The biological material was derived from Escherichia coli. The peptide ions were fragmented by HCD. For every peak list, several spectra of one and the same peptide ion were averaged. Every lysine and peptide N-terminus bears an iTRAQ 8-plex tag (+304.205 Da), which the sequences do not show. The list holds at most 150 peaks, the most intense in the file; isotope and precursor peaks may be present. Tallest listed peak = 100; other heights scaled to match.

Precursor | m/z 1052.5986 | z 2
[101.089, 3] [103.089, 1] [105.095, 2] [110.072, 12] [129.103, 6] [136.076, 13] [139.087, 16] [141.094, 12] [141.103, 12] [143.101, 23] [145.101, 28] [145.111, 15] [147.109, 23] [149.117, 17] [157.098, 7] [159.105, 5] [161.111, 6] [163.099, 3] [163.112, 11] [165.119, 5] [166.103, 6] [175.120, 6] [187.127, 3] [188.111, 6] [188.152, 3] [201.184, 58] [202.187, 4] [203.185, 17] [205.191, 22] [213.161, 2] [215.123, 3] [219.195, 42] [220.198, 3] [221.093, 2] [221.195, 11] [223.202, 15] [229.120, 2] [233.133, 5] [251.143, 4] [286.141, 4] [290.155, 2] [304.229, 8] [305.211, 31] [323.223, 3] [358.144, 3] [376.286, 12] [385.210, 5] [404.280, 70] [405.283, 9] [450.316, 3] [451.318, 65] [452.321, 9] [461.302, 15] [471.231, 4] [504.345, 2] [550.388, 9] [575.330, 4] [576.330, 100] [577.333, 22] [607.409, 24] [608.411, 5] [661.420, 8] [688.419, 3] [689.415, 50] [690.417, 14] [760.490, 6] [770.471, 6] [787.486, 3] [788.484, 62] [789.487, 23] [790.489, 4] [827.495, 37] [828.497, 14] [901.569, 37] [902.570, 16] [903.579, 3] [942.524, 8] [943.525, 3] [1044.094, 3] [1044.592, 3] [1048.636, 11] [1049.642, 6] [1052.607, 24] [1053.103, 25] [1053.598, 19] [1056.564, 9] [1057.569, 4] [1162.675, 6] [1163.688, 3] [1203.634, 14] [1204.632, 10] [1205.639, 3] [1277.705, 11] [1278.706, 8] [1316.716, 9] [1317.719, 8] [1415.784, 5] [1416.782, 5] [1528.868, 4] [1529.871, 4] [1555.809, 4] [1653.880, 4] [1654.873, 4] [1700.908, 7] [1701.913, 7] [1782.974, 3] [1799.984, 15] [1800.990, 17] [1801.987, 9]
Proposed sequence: VGDIVIFNDGYGVK (confident, 99%)
Modified residues: only the fixed ones | Elemental formula: C83[13C]14H154N22[15N]2O27 | Calculated monoisotopic mass: 2103.1826 Da | Explained intensity: 65% | Bonds covered: 13 of 13 | Protein: Co-chaperonin GroES (groES, P0A6F9) | Residues: 61-74 | Species: Escherichia coli | Residues the ladder does not order: none
Annotated peaks:
m/z 576.330: b3+
m/z 404.280: b1+
m/z 451.318: y1+
m/z 788.484: b5+
m/z 689.415: b4+
m/z 827.495: y5+
m/z 901.569: b6+
m/z 305.211: cleaved tag
m/z 1053.103: precursor++ isotope
m/z 1052.607: precursor++
m/z 607.409: y3+
m/z 789.487: b5+ isotope
m/z 577.333: b3+ isotope
m/z 1053.598: precursor++ 2nd isotope
m/z 902.570: b6+ isotope
m/z 461.302: b2+
m/z 1203.634: y8+
m/z 690.417: b4+ isotope
m/z 828.497: y5+ isotope
m/z 136.076: immonium Y
m/z 376.286: a1+
m/z 1277.705: b9+
m/z 1048.636: b7+
m/z 1204.632: y8+ isotope
m/z 1316.716: y9+
m/z 1056.564: y7+
m/z 405.283: b1+ isotope
m/z 452.321: y1+ isotope
m/z 550.388: y2+
m/z 1278.706: b9+ isotope
m/z 661.420: a4+
m/z 942.524: y6+
m/z 1317.719: y9+ isotope
m/z 1701.913: y13+ isotope
m/z 157.098: internal-GV
m/z 1700.908: y13+
m/z 770.471: y4+
m/z 1162.675: b8+
m/z 760.490: a5+
m/z 129.103: internal-GV-CO
m/z 1049.642: b7+ isotope
m/z 385.210: internal-GDIV
m/z 1416.782: y10+ isotope
m/z 1415.784: y10+
m/z 608.411: y3+ isotope
m/z 1057.569: y7+ isotope
m/z 286.141: internal-GDI
m/z 1654.873: b13+ isotope
m/z 1653.880: b13+
m/z 790.489: b5+ 2nd isotope
m/z 1528.868: y11+
m/z 1529.871: y11+ isotope
m/z 943.525: y6+ isotope
m/z 1044.094: precursor-NH3++
m/z 1163.688: b8+ isotope
m/z 1044.592: precursor-NH3++ isotope
m/z 1205.639: y8+ 2nd isotope
m/z 903.579: b6+ 2nd isotope
m/z 229.120: internal-DI
m/z 221.093: internal-GY
m/z 213.161: internal-IV